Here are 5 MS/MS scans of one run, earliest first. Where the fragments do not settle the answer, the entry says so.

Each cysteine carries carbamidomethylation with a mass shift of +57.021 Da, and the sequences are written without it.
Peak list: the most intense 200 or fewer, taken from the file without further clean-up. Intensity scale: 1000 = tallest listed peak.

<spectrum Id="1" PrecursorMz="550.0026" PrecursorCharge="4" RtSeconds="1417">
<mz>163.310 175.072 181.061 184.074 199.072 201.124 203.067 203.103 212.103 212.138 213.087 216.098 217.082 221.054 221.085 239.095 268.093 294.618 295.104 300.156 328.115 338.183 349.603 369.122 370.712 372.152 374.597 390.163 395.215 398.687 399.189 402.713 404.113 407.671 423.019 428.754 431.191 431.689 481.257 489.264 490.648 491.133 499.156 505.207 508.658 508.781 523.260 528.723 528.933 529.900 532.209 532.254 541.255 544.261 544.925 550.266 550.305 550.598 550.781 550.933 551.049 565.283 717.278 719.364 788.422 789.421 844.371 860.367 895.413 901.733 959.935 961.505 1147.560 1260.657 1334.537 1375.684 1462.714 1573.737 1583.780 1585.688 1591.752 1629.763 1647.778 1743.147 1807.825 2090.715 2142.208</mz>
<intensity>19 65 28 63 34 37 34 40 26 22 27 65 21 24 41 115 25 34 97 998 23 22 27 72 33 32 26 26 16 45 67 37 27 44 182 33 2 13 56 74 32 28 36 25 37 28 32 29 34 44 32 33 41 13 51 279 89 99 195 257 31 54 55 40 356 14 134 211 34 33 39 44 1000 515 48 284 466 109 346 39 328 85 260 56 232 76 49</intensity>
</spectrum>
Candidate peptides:
1. SSSQSEESDLGEGGKKRESEA (0.90)
Mods: none
Share of listed intensity explained: 50%
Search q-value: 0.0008
Source protein: DCC-interacting protein 13-alpha (APPL1, Q9UKG1)
Organism: Homo sapiens
Annotation: 175.07 = b2, 199.07 = int. SE-H2O, 203.07 = int. SD, 216.10 = int. SQ, 217.08 = int. SE, 300.16 = int. LGE, 372.15 = b4-H2O, 390.16 = b4, 481.26 = y9(2+), 565.28 = y11-H2O(2+), 717.28 = b7-H2O, 719.36 = y6, 895.41 = y17-H2O(2+), 959.94 = y18-NH3(2+), 961.51 = y9, 1147.56 = y11, 1260.66 = y12, 1375.68 = y13, 1462.71 = y14, 1573.74 = y15-H2O, 1591.75 = y15, 1807.83 = y17

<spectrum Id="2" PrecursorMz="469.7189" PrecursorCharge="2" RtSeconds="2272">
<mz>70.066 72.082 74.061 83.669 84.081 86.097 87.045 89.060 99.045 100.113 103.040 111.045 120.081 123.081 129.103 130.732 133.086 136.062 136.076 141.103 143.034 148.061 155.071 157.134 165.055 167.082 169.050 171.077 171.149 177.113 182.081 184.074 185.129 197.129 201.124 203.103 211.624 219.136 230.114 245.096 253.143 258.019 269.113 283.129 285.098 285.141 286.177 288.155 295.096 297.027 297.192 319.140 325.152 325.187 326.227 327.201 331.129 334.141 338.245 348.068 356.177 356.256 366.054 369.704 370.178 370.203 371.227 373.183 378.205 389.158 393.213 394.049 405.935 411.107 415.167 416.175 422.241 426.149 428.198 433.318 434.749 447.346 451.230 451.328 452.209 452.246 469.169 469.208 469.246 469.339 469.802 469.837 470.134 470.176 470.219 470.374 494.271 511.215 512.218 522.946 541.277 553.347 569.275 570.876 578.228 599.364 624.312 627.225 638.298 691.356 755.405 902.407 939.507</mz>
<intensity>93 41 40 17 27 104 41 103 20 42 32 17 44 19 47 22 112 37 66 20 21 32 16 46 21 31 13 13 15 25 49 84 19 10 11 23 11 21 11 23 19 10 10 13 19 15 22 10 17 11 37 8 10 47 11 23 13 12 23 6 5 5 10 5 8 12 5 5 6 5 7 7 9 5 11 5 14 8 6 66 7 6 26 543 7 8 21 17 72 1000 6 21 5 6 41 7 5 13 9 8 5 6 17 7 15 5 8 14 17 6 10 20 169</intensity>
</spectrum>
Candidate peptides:
1. PAGVPM[Oxidation]STY (0.90)
Mods: oxidation on M6
Share of listed intensity explained: 11%
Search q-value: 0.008
Source protein: Ubiquinol-cytochrome c reductase complex assembly factor 6 (UQCC6, Q69YU5)
Organism: Homo sapiens
Annotation: 70.07 = imm(P), 72.08 = imm(V), 74.06 = imm(T), 136.08 = imm(Y), 141.10 = a2, 182.08 = y1, 283.13 = y2, 297.19 = a4, 325.19 = b4, 422.24 = b5, 541.28 = a6, 569.28 = b6, 638.30 = b7-H2O

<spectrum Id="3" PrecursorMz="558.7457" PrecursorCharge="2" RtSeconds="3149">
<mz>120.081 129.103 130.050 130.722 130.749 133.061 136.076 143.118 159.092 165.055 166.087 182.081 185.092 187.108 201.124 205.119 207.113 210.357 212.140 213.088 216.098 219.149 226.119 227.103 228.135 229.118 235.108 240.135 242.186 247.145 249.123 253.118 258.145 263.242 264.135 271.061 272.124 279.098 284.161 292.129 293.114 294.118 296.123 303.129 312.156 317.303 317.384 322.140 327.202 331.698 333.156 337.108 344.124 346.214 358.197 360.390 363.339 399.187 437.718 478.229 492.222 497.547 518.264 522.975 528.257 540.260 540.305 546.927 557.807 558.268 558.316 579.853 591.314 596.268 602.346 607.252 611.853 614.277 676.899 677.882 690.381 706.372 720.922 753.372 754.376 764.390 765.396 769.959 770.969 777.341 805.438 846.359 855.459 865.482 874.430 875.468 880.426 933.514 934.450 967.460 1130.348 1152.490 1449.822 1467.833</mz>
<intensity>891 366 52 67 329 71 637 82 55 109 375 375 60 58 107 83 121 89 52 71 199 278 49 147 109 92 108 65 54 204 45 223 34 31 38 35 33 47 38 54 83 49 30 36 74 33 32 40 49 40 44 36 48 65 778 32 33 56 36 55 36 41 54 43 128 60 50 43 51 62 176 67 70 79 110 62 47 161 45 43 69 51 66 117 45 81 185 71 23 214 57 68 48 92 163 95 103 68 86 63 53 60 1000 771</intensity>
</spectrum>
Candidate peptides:
1. DPVSSQYSSF (0.99)
Mods: none
Share of listed intensity explained: 25%
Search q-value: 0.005
Source protein: Protein AF1q (MLLT11, Q13015)
Organism: Homo sapiens
Annotation: 120.08 = imm(F), 136.08 = imm(Y), 166.09 = y1, 185.09 = a2, 213.09 = b2, 235.11 = y2-H2O, 253.12 = y2, 284.16 = a3, 303.13 = int. SSQ, 312.16 = b3, 322.14 = y3-H2O, 399.19 = b4, 596.27 = b6-H2O, 614.28 = b6, 777.34 = b7, 846.36 = b8-H2O

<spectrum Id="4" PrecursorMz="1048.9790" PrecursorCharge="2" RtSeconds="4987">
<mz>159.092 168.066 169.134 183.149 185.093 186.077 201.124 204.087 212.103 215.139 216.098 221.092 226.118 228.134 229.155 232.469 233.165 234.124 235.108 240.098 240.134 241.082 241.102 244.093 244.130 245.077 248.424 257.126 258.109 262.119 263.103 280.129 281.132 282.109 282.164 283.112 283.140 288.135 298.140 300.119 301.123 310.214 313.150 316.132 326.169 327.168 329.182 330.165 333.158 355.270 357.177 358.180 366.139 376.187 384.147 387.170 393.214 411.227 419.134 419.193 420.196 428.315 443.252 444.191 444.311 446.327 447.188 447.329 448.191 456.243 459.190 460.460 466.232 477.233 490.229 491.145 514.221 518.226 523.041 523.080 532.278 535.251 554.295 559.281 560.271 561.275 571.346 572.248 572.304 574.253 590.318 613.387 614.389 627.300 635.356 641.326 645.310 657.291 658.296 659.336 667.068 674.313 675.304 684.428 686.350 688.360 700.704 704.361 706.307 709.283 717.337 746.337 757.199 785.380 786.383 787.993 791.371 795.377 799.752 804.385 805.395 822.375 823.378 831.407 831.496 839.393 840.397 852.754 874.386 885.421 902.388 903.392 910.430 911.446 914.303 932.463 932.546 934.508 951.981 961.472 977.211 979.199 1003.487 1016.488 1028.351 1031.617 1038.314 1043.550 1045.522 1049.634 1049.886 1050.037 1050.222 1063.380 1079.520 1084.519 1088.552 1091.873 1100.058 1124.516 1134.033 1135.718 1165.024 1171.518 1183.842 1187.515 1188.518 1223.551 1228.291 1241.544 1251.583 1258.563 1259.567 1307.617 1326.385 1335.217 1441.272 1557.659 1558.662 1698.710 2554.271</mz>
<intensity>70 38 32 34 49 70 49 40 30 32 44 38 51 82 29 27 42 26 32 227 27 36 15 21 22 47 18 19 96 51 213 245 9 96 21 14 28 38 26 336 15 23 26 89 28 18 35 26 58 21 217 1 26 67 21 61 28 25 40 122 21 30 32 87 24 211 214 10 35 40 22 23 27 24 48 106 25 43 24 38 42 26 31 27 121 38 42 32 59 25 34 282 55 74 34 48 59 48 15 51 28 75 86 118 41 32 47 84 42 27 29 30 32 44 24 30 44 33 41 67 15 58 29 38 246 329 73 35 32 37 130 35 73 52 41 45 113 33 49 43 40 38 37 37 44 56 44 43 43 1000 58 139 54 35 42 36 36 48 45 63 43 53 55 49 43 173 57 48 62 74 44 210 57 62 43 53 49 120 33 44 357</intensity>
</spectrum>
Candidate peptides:
1. [Acetyl]-SQVKSSYSYDAPSDFINF (0.90)
Mods: acetylation on the N-terminus
Share of listed intensity explained: 32%
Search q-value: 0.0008
Source protein: Targeting protein for Xklp2 (TPX2, Q9ULW0)
Organism: Homo sapiens
Annotation: 240.10 = b2-H2O, 241.08 = b2-NH3, 241.10 = b2-H2O M+1, 258.11 = b2, 262.12 = y2-H2O, 263.10 = y2-NH3, 280.13 = y2, 281.13 = y2 M+1, 282.11 = int. PSD-H2O, 283.11 = int. PSD-H2O M+1, 300.12 = int. PSD, 301.12 = int. PSD M+1, 329.18 = a3, 357.18 = b3, 358.18 = b3 M+1, 376.19 = y3-NH3, 393.21 = y3, 447.19 = int. YDAP, 448.19 = int. YDAP M+1, 466.23 = int. KSSY, 490.23 = int. DFIN, 554.30 = b5-H2O, 560.27 = int. PSDFI, 561.28 = int. PSDFI M+1, 572.30 = b5, 641.33 = b6-H2O, 659.34 = b6, 674.31 = int. PSDFIN, 804.39 = b7-H2O, 822.38 = y7-NH3, 823.38 = y7-NH3 M+1, 839.39 = y7, 840.40 = y7 M+1, 910.43 = y8, 1187.52 = b10, 1188.52 = b10 M+1, 1258.56 = b11, 1259.57 = b11 M+1, 1557.66 = b14, 1558.66 = b14 M+1

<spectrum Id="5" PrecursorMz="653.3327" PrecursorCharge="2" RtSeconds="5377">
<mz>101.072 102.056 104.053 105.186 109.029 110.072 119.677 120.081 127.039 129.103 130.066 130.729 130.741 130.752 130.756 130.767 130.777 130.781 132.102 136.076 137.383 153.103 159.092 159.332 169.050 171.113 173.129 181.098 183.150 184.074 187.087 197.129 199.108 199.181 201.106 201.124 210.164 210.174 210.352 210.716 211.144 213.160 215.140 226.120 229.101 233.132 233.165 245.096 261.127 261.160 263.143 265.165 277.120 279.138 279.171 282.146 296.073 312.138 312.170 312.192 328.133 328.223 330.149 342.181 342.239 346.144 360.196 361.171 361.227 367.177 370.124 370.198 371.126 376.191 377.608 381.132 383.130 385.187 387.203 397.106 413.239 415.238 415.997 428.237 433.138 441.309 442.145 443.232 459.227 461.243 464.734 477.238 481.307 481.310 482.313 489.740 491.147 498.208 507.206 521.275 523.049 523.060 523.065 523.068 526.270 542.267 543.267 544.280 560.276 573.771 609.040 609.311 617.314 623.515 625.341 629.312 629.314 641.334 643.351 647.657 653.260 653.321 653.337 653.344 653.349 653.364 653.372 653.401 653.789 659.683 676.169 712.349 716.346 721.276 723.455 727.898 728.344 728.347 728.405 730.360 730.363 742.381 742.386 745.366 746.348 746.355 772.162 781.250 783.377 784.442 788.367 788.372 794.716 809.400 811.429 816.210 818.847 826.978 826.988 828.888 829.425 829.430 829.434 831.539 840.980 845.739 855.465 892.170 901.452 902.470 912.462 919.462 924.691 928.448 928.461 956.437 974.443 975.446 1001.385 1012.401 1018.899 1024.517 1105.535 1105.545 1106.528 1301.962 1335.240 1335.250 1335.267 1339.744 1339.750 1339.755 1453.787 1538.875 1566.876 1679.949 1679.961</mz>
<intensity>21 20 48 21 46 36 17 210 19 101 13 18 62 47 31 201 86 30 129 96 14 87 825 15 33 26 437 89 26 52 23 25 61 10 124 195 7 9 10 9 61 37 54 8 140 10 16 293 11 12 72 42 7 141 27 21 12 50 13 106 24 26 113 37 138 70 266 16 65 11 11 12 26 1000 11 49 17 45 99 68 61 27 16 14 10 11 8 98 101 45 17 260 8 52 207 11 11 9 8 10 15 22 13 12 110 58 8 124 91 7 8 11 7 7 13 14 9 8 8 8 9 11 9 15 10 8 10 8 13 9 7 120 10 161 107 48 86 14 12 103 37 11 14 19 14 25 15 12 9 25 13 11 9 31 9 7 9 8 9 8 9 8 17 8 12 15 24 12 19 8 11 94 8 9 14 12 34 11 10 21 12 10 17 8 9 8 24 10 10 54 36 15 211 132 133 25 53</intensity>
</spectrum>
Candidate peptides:
1. TVWPTMITPM[Oxidation]L (0.75)
2. TVWPTM[Oxidation]ITPML (0.25)
The peaks do not settle the modification site.
Source protein: ATP synthase F(0) complex subunit 8 (MT-ATP8, P03928)
Organism: Homo sapiens
Annotation, taking the likeliest candidate: 104.05 = imm(M), 132.10 = y1, 159.09 = imm(W), 173.13 = a2, 201.12 = b2, 215.14 = y2-CH4SO, 261.13 = y2-H2O, 279.14 = y2, 312.14 = int. PTM-H2O, 312.19 = y3-CH4SO, 328.13 = int. TPM[Oxidation]-H2O, 330.15 = int. PTM, 346.14 = int. TPM[Oxidation], 367.18 = int. WPT-H2O, 376.19 = y3, 385.19 = int. WPT, 387.20 = b3, 413.24 = y4-CH4SO, 443.23 = int. PTMI, 459.23 = y4-H2O, 477.24 = y4, 544.28 = int. PTMIT, 641.33 = int. PTMITP, 653.34 = precursor(2+), 716.35 = b6, 829.43 = b7, 855.47 = y8-CH4SO, 901.45 = y8-H2O, 912.46 = b8-H2O, 919.46 = y8, 1105.54 = y9

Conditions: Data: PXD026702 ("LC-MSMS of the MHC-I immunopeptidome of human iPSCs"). Sample from Homo sapiens. Digestion protocol: none (no protease). Instrument: Q Exactive HF.